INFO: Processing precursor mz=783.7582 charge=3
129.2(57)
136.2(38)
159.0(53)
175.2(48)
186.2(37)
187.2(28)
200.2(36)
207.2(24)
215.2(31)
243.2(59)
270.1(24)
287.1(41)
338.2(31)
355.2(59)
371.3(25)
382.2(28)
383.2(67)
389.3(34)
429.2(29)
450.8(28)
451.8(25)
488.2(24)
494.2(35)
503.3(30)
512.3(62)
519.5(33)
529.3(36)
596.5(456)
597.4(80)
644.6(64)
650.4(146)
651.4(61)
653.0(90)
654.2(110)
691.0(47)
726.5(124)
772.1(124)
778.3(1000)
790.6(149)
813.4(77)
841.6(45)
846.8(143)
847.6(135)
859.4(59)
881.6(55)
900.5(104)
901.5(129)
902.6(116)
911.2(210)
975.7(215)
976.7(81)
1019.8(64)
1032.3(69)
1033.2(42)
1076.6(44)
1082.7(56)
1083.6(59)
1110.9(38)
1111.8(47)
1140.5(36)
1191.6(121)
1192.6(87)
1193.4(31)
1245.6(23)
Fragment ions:
- y1, 175.2
- y5, 650.4
- y7, 900.5
- y7^2, 450.8
- y10, 1191.6
- y10^2, 596.5
- y11^2, 653.0
- y12^2, 726.5
- y13^2, 790.6
- y14^2, 846.8
- y15^2, 911.2
- y16^2, 975.7
- y17^2, 1032.3
- y18^2, 1082.7
- b2, 186.2
- b3, 287.1
- b5, 529.3
- y9-H2O, 1076.6
- b4-NH3, 383.2
- b5-NH3, 512.3
- b8-NH3, 881.6
- y5 iso1, 651.4
- y10 iso1, 1192.6
Peptide: QGTLEQLQFIPGHHLPQHLR
Reliability: 0.99
Mods: none | Elemental formula: C106H165N33O28 | Monoisotopic mass: 2348.2502 Da | Intensity explained: 44% | Cleavages seen: 12 of 19 | Protein match: Protein shisa-7 (Shisa7, Q8C3Q5) | Protein positions: 530-549 | Organism: Mus musculus | Order not shown by the fragments: Q1-G2, P11-H13, H14-L15, P16-L19

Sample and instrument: In terms of species, the sample is from Mus musculus. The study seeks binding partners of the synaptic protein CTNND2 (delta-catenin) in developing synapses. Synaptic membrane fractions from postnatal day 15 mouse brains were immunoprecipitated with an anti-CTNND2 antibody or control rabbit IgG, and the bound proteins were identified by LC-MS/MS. Sample conditions: strain: Swiss; material: brain synaptic membrane fraction; time: postnatal day 15. Peptides were generated by digestion with trypsin. Which instrument and fragmentation? Orbitrap Fusion and HCD. Fragments were measured at unit resolution, so match them within 0.5 m/z.